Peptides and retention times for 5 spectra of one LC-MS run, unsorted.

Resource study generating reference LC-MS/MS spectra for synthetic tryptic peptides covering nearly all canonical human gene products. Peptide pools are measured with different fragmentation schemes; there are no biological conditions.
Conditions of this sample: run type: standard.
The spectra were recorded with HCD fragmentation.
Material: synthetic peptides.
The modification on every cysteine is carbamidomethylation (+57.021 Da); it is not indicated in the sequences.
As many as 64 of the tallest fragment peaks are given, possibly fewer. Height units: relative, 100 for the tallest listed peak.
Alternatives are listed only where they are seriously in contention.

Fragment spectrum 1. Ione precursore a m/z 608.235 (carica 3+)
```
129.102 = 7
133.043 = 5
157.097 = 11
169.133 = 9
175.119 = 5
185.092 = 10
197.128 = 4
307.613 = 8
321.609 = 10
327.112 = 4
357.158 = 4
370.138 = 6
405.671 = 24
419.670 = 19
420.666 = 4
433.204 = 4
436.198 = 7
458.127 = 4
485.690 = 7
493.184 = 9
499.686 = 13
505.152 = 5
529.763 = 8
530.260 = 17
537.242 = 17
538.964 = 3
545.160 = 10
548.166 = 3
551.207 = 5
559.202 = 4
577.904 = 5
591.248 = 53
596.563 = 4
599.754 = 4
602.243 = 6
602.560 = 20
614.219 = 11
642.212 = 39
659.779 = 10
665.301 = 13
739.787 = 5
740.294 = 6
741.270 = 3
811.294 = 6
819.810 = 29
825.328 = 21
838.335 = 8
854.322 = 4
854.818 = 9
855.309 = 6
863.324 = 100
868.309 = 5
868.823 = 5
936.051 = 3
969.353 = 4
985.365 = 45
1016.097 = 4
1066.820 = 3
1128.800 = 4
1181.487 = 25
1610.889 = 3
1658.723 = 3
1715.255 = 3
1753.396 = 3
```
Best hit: PSCCHPVCCQTTCR
ID confidence: 99%
Other candidates: none
Peaks accounted for: 133.04: imm(C(cam)) | 157.10: a2 | 169.13: internal PV-CO | 175.12: y1 | 185.09: b2 | 197.13: internal PV | 321.61: b5²⁺ | 327.11: b3-H2O | 357.16: internal PVC | 370.14: b6²⁺ | 419.67: b7²⁺ | 436.20: y3 | 458.13: internal CCH | 493.18: y7²⁺ | 499.69: b8²⁺ | 505.15: b4 | 537.24: y4 | 545.16: internal SCCH | 591.25: y9²⁺ | 602.56: prec-NH3³⁺ | 614.22: a5 | 642.21: b5 | 659.78: y10²⁺ | 665.30: y5 | 739.79: y11²⁺ | 740.29: y11²⁺ isotope | 811.29: y12-NH3²⁺ | 819.81: y12²⁺ | 825.33: y6 | 838.34: b7 | 854.32: y13-H2O²⁺ | 854.82: y13-NH3²⁺ | 863.32: y13²⁺ | 985.37: y7 | 1181.49: y9
Recorded at 13.5 min

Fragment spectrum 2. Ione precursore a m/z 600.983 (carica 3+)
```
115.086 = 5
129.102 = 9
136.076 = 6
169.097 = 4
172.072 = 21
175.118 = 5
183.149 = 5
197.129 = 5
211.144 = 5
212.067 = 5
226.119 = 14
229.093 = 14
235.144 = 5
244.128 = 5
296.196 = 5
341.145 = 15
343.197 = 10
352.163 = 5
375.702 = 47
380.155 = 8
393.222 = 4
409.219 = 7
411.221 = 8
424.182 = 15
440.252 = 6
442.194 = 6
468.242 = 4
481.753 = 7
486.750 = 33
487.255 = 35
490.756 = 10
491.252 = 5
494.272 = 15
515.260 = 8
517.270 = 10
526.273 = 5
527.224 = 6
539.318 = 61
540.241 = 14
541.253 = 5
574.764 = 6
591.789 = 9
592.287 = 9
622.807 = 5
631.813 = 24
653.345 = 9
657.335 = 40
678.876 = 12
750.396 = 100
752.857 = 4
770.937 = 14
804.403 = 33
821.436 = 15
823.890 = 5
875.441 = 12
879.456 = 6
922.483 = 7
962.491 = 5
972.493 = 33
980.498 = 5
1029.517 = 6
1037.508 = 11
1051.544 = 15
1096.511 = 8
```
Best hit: KDPVVPQDTAPLMFSR
ID confidence: 99%
Other candidates: none
Peaks accounted for: 169.10: internal AP | 175.12: y1 | 183.15: internal PL-CO | 197.13: internal PV | 211.14: internal PL | 226.12: b2-H2O | 244.13: b2 | 296.20: internal PVV | 341.15: internal PQD | 375.70: y6²⁺ | 409.22: y3 | 411.22: y7²⁺ | 440.25: b4 | 442.19: internal PQDT | 481.75: b9-H2O²⁺ | 490.76: b9²⁺ | 517.27: b10-H2O²⁺ | 526.27: b10²⁺ | 539.32: b5 | 622.81: y11-H2O²⁺ | 631.81: y11²⁺ | 653.35: y5 | 750.40: y6 | 804.40: y7-NH3 | 821.44: y7 | 879.46: b8 | 922.48: y8 | 962.49: b9-H2O | 980.50: b9 | 1037.51: y9 | 1051.54: b10
Recorded at 39.4 min

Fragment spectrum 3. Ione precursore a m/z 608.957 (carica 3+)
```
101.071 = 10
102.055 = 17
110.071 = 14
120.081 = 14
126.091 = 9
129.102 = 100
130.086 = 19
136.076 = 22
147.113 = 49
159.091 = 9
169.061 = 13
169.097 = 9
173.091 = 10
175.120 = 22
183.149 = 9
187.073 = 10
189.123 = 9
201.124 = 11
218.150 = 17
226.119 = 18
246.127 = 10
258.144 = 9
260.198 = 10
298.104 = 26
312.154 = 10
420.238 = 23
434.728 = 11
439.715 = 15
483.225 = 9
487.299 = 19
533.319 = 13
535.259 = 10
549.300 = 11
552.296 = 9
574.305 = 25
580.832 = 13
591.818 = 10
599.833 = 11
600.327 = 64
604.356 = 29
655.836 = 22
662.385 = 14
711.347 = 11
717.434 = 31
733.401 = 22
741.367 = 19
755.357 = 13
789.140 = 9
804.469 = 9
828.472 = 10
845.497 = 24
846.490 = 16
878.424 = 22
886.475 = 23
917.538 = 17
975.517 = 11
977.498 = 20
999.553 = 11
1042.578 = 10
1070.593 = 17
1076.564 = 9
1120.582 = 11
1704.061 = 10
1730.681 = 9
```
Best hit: EGEAQYAVVHCTGYIK
ID confidence: 99%
Other candidates: none
Peaks accounted for: 101.07: imm(Q) | 102.06: a1 | 110.07: imm(H) | 129.10: y1-H2O | 130.09: y1-NH3 | 136.08: imm(Y) | 147.11: y1 | 169.06: b2-H2O | 187.07: b2 | 260.20: y2 | 298.10: b3-H2O | 439.72: y7²⁺ | 574.31: y10²⁺ | 655.84: y11²⁺ | 711.35: y12-NH3²⁺ | 741.37: y6 | 878.42: y7 | 977.50: y8 | 1076.56: y9
Recorded at 30.8 min

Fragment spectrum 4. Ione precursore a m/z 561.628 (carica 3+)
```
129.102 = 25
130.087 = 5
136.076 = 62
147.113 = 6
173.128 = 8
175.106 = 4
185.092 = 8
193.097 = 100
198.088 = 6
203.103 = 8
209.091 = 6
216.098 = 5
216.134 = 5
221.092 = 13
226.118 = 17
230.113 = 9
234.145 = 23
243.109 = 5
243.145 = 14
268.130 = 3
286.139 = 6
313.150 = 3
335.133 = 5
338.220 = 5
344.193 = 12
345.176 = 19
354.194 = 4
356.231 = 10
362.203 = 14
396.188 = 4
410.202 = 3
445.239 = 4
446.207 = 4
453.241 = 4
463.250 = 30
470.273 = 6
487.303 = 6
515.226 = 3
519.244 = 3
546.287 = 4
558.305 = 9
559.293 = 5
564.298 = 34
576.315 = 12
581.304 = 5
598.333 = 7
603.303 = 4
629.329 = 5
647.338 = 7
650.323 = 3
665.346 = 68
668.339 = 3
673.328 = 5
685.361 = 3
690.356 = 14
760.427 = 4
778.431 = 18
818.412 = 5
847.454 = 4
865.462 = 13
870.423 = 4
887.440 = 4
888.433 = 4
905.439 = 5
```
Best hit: GYNKLNQSLTTTQSK
ID confidence: 99%
Other candidates: none
Peaks accounted for: 129.10: y1-H2O | 130.09: y1-NH3 | 136.08: imm(Y) | 147.11: y1 | 175.11: internal TT-CO | 185.09: internal TT-H2O | 193.10: a2 | 198.09: internal QS-H2O | 203.10: internal TT | 216.10: internal QS | 216.13: y2-H2O | 221.09: b2 | 230.11: internal TQ | 234.15: y2 | 243.11: internal NQ | 243.15: internal NK | 335.13: b3 | 344.19: y3-H2O | 345.18: y3-NH3 | 356.23: internal NKL | 362.20: y3 | 445.24: y4-H2O | 446.21: b4-NH3 | 463.25: y4 | 470.27: internal NKLN | 546.29: y5-H2O | 558.31: b5-H2O | 564.30: y5 | 576.32: b5 | 647.34: y6-H2O | 665.35: y6 | 673.33: b6-NH3 | 690.36: b6 | 778.43: y7 | 818.41: b7 | 847.45: y8-H2O | 865.46: y8 | 887.44: b8-H2O | 905.44: b8
Recorded at 22.5 min

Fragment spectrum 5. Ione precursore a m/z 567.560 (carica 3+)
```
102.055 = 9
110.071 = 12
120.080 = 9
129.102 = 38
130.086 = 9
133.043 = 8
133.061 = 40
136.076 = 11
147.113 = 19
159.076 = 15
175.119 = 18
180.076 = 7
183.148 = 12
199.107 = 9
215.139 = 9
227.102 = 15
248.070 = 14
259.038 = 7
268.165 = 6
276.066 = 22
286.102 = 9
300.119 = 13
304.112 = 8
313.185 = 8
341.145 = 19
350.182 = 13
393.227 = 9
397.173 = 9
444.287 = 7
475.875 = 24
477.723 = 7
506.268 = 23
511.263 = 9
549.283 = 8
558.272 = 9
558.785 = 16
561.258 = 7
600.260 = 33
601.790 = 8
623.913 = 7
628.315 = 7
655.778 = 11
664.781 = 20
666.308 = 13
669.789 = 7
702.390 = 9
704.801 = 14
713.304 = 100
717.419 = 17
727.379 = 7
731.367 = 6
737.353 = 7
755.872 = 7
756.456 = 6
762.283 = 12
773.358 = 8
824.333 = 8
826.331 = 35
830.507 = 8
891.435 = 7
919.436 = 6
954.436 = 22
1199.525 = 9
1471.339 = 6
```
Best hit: DCPENMKCCPFSR
ID confidence: 99%
Other candidates: none
Peaks accounted for: 102.06: imm(E) | 120.08: imm(F) | 133.04: imm(C(cam)) | 175.12: y1 | 248.07: a2 | 276.07: b2 | 341.15: internal PEN | 475.88: y11³⁺ | 477.72: y7²⁺ | 506.27: y4 | 600.26: y9²⁺ | 655.78: y10-H2O²⁺ | 664.78: y10²⁺ | 666.31: y5 | 704.80: y11-NH3²⁺ | 713.30: y11²⁺ | 826.33: y6 | 954.44: y7 | 1199.53: y9
Recorded at 26.0 min